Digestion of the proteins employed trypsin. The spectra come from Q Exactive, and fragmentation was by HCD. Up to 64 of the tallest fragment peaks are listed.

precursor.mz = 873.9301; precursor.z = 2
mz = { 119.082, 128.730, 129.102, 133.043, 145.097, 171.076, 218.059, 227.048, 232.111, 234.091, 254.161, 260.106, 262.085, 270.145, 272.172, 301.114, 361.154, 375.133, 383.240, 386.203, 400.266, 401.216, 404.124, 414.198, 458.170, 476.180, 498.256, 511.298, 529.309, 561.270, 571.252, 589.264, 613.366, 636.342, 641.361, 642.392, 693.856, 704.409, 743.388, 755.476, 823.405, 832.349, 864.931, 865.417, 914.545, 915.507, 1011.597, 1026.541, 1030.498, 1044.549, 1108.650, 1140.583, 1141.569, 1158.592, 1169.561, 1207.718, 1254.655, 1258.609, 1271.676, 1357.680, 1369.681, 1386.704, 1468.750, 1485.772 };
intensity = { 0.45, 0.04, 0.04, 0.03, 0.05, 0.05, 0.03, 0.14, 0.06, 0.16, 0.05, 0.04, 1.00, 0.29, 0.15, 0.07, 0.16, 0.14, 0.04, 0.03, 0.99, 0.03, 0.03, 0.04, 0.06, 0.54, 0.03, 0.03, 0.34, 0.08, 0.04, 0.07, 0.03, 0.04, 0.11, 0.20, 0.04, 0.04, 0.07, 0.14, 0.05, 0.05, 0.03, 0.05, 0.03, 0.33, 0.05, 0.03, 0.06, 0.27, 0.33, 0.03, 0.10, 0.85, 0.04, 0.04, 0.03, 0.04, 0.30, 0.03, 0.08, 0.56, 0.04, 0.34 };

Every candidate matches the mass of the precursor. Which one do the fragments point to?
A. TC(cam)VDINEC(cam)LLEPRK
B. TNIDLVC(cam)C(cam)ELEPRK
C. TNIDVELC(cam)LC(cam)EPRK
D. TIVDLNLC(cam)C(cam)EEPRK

Which one? A, TC(cam)VDINEC(cam)LLEPRK.

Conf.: confident, 99%
Identified fragments: y3 (400.266), y4 (529.309), y5 (642.392), y6 (755.476), y7 (915.507), y8 (1044.549), y9 (1158.592), y10 (1271.676), y10^2+ (636.342), y11 (1386.704), y11^2+ (693.856), y12 (1485.772), y12^2+ (743.388), y13^2+ (823.405), b2 (262.085), b3 (361.154), b4 (476.180), b5 (589.264), b7 (832.349), y1-H2O (129.102), y3-NH3 (383.240), y4-H2O (511.298), y8-H2O (1026.541), y9-H2O (1140.583), y9-NH3 (1141.569), y10-NH3 (1254.655), y11-NH3 (1369.681), y12-NH3 (1468.750), b4-H2O (458.170), b5-H2O (571.252), a2 (234.091), a5 (561.270), precursor-H2O^2+ (864.931), precursor-NH3^2+ (865.417), int(C(cam)V-CO) (232.111), int(PR) (254.161), int(C(cam)V) (260.106), int(C(cam)VD) (375.133), int(NEC(cam)) (404.124), imm(C(cam)) (133.043)